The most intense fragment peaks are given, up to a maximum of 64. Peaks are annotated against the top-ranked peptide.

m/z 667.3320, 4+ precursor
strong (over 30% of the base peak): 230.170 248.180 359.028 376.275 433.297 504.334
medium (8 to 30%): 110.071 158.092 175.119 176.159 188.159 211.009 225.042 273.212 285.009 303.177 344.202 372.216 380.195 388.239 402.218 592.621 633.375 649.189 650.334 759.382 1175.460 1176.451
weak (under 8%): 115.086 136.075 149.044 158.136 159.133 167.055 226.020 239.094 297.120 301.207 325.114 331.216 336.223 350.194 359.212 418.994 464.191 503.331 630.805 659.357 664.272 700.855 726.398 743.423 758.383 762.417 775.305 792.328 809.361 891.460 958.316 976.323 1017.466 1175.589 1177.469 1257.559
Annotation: y1 +K(tmt) (376.28) | y2 +G (433.30) | y3 +A (504.33) | y4 +E (633.38) | y5 +E (762.42) | y6 +E (891.46) | b1 +(tmt)-E (359.21) | b4 +RED (759.38) | b4^2+ (380.20) | b12^3+ (592.62) | b14^2+ +EE (1017.47) | b8-NH3^2+ (700.86) | a1 (331.22) | internal-EDGK(tmt) (659.36) | tag ion (230.17)
Ranking:
  (tmt)-EREDGK(tmt)EDEGGN(deam)EEEAGK(tmt) | 0.75
Measured neutral mass: 2665.299 Da

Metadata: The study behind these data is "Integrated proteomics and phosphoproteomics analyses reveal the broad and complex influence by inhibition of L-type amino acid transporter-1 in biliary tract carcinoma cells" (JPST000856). The sample is from Homo sapiens. Conditions of this sample: strain: KKU-213; material: biliary tract cancer cells; extract: whole proteome. Protease used: trypsin. Spectra were acquired on Q Exactive.